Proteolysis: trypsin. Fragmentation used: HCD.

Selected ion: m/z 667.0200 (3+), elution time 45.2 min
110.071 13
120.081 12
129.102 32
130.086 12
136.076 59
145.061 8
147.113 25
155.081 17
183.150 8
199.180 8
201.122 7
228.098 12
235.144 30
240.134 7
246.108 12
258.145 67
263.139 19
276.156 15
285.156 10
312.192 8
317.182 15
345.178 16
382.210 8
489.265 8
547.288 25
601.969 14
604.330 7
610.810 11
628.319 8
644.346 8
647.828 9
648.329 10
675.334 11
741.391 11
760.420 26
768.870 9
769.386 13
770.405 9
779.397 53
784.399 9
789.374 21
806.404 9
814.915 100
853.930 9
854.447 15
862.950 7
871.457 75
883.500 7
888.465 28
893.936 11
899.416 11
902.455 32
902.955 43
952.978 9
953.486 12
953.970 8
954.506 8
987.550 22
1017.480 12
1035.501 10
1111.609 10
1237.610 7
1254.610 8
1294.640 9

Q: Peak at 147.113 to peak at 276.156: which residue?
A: A difference of 129.043 is observed; it matches glutamate (E), residue mass 129.043.

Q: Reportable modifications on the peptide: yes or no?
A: No modification to report.

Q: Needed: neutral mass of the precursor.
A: 1998.038 Da, the result of (m/z minus 1.00728) times 3.

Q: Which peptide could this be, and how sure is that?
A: SGLLAGDRLVEVNGENVEK [near certain]

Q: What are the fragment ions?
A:
- 147.113: y_1
- 276.156: y_2
- 489.265: y_4
- 675.334: y_6
- 789.374: y_7
- 1017.480: y_9
- 779.397: y_14^2
- 814.915: y_15^2
- 871.457: y_16^2
- 145.061: b_2
- 258.145: b_3
- 883.500: b_9
- 1111.609: b_11
- 129.102: y_1-H2O
- 130.086: y_1-NH3
- 806.404: y_15-NH3^2
- 862.950: y_16-NH3^2
- 240.134: b_3-H2O

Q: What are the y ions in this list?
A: y1, y2, y4, y6, y7, y9, y14, y15 and y16.

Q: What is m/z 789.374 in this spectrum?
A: m/z 789.374 = y_7; the last 7 residues (NGENVEK), charge 1+.

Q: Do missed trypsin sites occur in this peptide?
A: Yes: after R8 (1 in all).

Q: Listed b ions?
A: b2, b3, b9 and b11.